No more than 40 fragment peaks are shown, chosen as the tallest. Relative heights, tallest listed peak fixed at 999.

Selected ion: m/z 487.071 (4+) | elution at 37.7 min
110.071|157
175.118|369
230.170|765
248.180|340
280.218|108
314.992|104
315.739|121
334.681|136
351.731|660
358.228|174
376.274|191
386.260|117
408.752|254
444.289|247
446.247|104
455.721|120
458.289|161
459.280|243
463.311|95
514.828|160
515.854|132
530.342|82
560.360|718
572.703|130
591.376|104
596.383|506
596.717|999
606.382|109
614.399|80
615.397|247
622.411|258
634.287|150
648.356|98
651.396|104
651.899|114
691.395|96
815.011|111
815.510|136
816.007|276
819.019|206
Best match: [TMT6plex]-K[TMT6plex]DNVLK[TMT6plex]PSK[TMT6plex] (99%)
Formula: C77[13C]16H161N17[15N]4O22
Bonds covered: 7 of 8
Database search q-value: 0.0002
Protein match: E3 ubiquitin-protein ligase RBBP6 (Rbbp6, P97868)
Protein positions: 1032-1040
Organism: Mus musculus
Order not fixed by the main ion series: K1-D2
Labelled peaks: tag ion (230.170), b2++ (351.731), y1+ (376.274), b3++ (408.752), b4++ (458.289), y2+ (463.311), b5++ (514.828), y5++ (515.854), y3+ (560.360), y7++ (622.411)

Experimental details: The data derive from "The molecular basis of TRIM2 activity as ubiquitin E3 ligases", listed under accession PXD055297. Species in the dataset: Homo sapiens and Mus musculus. Protease used: trypsin. Tandem mass spectra were obtained by HCD.